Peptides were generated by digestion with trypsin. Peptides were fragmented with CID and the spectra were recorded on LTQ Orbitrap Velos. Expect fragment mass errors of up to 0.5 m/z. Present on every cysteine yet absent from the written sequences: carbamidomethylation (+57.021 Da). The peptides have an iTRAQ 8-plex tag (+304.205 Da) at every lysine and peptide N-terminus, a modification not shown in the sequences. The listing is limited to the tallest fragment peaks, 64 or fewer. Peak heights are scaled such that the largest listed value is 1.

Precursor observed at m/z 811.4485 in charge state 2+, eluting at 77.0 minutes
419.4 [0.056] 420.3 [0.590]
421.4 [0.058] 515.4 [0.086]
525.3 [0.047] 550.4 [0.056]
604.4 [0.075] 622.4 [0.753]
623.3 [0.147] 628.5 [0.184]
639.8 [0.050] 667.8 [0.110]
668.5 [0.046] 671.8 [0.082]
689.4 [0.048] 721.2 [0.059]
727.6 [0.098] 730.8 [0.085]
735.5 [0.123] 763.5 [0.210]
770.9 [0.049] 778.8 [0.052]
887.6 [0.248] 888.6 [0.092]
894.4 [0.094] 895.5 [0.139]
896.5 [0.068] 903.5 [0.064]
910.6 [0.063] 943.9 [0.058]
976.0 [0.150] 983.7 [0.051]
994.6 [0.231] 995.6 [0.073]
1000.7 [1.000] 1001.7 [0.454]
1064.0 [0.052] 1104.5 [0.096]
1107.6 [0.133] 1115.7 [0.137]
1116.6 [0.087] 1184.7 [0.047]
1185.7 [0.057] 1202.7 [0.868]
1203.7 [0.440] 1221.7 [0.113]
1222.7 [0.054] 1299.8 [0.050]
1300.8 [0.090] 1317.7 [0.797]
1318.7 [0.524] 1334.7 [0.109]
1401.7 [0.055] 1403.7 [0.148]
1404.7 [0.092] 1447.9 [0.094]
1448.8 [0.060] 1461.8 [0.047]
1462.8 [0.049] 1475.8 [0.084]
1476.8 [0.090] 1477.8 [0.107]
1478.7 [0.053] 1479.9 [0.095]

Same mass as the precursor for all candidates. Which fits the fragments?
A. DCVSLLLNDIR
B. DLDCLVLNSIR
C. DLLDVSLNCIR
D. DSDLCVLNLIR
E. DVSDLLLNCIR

It is D, DSDLCVLNLIR. Matching the b and y ions to the spectrum gives 5 for A, 4 for B, 4 for C, 16 for D and 5 for E.

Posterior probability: 99%
Peaks accounted for: 515.4 y4, 628.5 y5 +L, 727.6 y6 +V, 887.6 y7 +C, 1000.7 y8 +L, 1115.7 y9 +D, 1202.7 y10 +S, 420.3 b1 +D, 622.4 b3 +SD, 735.5 b4 +L, 895.5 b5 +C, 994.6 b6 +V, 1107.6 b7 +L, 1221.7 b8 +N, 1334.7 b9 +L, 1447.9 b10 +I, 983.7 y8-NH3, 1184.7 y10-H2O, 1185.7 y10-NH3, 604.4 b3-H2O, 421.4 b1 isotope, 623.3 b3 isotope, 888.6 y7 isotope, 896.5 b5 isotope, 995.6 b6 isotope, 1001.7 y8 isotope, 1116.6 y9 isotope, 1203.7 y10 isotope, 1222.7 b8 isotope, 1448.8 b10 isotope